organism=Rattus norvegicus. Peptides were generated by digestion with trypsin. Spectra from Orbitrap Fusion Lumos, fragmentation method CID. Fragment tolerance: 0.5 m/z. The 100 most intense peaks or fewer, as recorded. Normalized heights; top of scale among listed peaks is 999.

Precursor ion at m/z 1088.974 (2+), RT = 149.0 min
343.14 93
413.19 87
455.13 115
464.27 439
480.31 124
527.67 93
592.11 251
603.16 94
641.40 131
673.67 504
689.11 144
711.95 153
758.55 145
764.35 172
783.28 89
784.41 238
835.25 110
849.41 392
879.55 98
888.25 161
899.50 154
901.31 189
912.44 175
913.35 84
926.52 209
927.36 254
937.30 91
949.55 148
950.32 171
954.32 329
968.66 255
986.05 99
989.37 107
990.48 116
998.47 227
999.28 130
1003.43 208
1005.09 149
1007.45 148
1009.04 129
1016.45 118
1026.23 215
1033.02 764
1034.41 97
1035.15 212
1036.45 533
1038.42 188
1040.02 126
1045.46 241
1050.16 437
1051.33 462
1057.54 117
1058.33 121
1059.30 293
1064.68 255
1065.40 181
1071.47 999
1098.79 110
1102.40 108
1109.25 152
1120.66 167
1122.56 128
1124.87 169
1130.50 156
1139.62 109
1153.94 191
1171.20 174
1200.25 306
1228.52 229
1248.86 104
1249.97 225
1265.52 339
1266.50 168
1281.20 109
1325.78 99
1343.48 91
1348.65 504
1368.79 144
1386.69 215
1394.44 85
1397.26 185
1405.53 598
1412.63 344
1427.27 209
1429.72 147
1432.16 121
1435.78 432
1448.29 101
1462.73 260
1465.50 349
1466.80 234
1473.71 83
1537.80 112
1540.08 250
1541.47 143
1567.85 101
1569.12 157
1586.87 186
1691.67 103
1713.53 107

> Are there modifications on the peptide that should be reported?
Yes - acetylation on the N-terminus and carbamidomethylation on C21.

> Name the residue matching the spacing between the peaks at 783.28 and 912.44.
The spacing of 129.16 matches glutamate (E), whose residue mass is 129.04.

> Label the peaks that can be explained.
y3 +C[Carbamidomethyl]ER = 464.27; y5 +GA = 592.11; y8 +SGV = 835.25; y9 +D = 950.32; y10 +G = 1007.45; y14 = 1265.52; y15 +E = 1394.44; y16 +A = 1465.50; b4 = 413.19; b6 +EV = 641.40; b8 +AA = 783.28; b9 +E = 912.44; b16 = 1429.72; y10-H2O = 989.37; y10-NH3 = 990.48; b11-H2O = 1038.42; b9 13C = 913.35; y14 13C = 1266.50

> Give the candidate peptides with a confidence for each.
[Acetyl]-AEVAEVAAESGGGGDSGVGAC[Carbamidomethyl]ER, 0.99

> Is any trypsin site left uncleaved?
Count: 0.

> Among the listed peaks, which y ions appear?
y3, y5, y8, y9, y10, y14, y15 and y16.

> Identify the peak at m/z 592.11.
Peak at m/z 592.11, assigned y5: the last 5 residues (GACER), charge 1+.